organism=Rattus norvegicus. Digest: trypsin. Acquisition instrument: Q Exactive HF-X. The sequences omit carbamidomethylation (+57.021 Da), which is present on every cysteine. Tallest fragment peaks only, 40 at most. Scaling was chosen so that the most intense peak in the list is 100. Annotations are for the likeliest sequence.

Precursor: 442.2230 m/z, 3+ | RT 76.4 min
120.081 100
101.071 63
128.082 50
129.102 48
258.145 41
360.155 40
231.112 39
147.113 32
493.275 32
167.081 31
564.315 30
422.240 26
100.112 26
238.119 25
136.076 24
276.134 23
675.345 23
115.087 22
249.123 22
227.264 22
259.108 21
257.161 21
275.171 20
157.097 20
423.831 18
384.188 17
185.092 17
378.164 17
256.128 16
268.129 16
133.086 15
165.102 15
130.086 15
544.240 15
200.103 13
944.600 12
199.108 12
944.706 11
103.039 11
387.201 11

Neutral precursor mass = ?
M = (m/z − 1.00728) × 3 = 1323.647 Da.

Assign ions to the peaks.
y1 147.113, y2 275.171, y3 422.240, y4 493.275, y5 564.315, b3 378.164, y1-H2O 129.102, y1-NH3 130.086, y2-H2O 257.161, y2-NH3 258.145, y6-NH3 675.345, b2-H2O 259.108, b3-H2O 360.155, b5-H2O 544.240, a2 249.123, PS-CO internal 157.097, PS-H2O internal 167.081, PS internal 185.092, TP internal 199.108, AQ internal 200.103, PSA-H2O internal 238.119, PSA internal 256.128, FQ internal 276.134, PSAQ internal 384.188, imm Q 101.071, imm F 120.081

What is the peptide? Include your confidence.
1. EFTPSAQAAFQK (99%)

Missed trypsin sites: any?
Zero.

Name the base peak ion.
The ion imm F accounts for m/z 120.081: the immonium ion of phenylalanine.